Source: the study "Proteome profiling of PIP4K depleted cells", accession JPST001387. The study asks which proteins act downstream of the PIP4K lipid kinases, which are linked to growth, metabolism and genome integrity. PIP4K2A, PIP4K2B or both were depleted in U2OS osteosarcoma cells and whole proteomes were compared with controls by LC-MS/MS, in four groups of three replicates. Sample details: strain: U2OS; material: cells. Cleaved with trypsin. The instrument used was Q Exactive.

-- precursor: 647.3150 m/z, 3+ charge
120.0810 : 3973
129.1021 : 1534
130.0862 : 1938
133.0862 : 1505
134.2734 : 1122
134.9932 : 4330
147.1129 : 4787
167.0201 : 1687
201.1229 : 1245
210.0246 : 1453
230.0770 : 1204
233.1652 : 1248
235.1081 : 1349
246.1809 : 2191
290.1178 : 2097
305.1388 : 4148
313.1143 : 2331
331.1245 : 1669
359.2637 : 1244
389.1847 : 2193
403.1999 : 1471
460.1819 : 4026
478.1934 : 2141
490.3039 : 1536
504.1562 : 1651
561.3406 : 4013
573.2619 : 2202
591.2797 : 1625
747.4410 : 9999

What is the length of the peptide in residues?
A total of 19 residues.

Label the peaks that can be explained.
747.4410 [y7]; 147.1129 [y1]; 460.1819 [b5-H2O]; 561.3406 [y5]; 120.0810 [Imm-F]; 313.1143 [b4-H2O]; 573.2619 [b6-H2O]; 389.1847 [int VSAM]; 246.1809 [y2]; 478.1934 [b5]; 290.1178 [int SAM]; 130.0862 [y1-NH3]; 331.1245 [b4]; 591.2797 [b6]; 490.3039 [y4]; 129.1021 [y1-H2O]; 403.1999 [int SAMI]; 201.1229 [int IS]; 359.2637 [y3]; 230.0770 [b3]

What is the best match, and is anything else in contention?
* DGGTFISDADDVVSAMIVK	confident, 99%

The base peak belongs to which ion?
m/z 747.4410: y7, the last 7 residues (VSAMIVK), charge 1+.

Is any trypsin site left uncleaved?
Missed cleavages: none.